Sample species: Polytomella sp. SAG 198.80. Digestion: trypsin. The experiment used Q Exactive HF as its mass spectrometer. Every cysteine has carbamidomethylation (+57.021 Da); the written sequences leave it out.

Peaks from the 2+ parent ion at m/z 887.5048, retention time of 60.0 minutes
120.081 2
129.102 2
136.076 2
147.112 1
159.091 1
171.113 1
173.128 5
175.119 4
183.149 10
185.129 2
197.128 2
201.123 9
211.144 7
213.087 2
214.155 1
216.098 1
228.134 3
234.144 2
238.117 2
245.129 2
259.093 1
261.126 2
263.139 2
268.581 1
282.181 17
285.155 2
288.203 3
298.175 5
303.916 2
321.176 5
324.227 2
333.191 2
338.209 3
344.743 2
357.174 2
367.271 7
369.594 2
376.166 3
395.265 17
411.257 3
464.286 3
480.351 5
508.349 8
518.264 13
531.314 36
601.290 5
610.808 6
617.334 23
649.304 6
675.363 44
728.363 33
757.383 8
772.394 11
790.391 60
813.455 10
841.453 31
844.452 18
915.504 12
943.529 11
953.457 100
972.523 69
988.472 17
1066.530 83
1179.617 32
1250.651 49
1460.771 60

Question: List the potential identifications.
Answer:
1) SLLPIALLYN[Deamidated]GSPLSSK (prob. 99%)

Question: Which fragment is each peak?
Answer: 129.102 (y1-H2O), 136.076 (immonium Y), 147.112 (y1), 173.128 (a2), 183.149 (LP-CO internal), 185.129 (IA internal), 201.123 (b2), 211.144 (LP internal), 234.144 (y2), 282.181 (PIA internal), 298.175 (SPL internal), 321.176 (y3), 324.227 (LLP internal), 395.265 (LPIA internal), 411.257 (b4), 508.349 (PIALL internal), 531.314 (y5), 675.363 (y7), 772.394 (y8-H2O), 790.391 (y8), 953.457 (y9), 1066.530 (y10), 1179.617 (y11), 1250.651 (y12), 1460.771 (y14)

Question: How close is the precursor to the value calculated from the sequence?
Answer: Calc. m/z 887.5035, error +1.5 ppm.

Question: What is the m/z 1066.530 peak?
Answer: Ion: y10. m/z: 1066.530. Corresponds to the last 10 residues (LYNGSPLSSK), charge 1+.

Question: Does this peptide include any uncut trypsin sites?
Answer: Count: 0.

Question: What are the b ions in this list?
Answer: b2 and b4.